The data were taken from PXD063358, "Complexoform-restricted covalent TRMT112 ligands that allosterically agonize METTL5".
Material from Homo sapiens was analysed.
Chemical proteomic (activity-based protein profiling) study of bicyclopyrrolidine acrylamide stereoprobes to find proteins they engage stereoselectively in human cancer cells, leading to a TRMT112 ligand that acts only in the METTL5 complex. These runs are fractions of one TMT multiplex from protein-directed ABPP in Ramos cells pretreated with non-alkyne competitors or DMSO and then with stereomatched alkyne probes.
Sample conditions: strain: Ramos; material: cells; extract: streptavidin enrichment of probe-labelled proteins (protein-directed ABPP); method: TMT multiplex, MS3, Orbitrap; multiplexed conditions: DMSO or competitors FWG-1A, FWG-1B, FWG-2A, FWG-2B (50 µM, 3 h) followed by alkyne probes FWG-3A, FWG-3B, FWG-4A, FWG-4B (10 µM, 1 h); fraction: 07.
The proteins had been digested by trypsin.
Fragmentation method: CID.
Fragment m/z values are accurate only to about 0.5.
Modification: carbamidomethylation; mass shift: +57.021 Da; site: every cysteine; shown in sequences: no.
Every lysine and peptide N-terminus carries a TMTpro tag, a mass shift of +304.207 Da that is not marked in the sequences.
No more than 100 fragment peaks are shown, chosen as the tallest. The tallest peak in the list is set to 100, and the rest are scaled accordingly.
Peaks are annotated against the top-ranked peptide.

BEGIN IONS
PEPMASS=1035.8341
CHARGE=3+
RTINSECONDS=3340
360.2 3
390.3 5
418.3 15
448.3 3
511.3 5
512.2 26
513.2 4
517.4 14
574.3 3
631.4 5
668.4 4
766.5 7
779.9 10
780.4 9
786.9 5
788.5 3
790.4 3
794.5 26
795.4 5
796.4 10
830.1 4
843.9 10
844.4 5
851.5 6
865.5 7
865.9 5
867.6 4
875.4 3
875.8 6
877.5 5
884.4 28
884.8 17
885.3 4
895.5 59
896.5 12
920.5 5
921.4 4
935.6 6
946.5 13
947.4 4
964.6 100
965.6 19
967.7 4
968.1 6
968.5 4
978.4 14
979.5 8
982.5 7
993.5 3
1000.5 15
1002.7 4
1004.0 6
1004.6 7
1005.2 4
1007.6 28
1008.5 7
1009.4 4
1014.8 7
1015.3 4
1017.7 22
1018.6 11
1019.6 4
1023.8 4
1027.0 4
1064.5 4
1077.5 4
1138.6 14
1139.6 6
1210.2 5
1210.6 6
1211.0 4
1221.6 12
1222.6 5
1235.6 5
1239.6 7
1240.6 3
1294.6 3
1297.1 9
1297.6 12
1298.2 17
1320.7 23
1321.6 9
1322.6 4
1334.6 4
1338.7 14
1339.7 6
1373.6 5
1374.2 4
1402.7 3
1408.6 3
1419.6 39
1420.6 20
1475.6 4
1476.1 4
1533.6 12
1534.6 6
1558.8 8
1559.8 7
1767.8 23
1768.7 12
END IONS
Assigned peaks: 360.2 y3; 668.4 b3; 796.4 b4; 843.9 b13++; 877.5 b5-H2O; 884.4 y18++; 895.5 b5; 896.5 b5 M+1; 964.6 b6-H2O; 965.6 b6-H2O M+1; 978.4 y10; 982.5 b6; 1064.5 b18++; 1077.5 y11; 1138.6 b8; 1139.6 b8 M+1; 1221.6 b9-H2O; 1235.6 y13; 1239.6 b9; 1240.6 b9 M+1; 1320.7 b10-H2O; 1321.6 b10-H2O M+1; 1338.7 b10; 1339.7 b10 M+1; 1373.6 b25++; 1419.6 y15; 1420.6 y15 M+1; 1533.6 y16; 1534.6 y16 M+1; 1767.8 y18; 1768.7 y18 M+1
First choice: SFEQVSGVTVPHNPSSAVGCGAGTDANR [near certain]
PTMs: only the fixed ones
Molecular formula: C123[13C]7H206N38[15N]2O46S
Calculated mass: 3104.4906 Da
Precursor mass error: -3.3 ppm
Matched intensity: 50%
Source protein: Hyccin (HYCC1, Q9BYI3)
Position in protein: 453-480
Measured neutral mass: 3104.480 Da
Order not shown by the fragments: S1-E3, G7-V8, P11-H12, P14-S15, S16-A17, G19-D25, A26-R28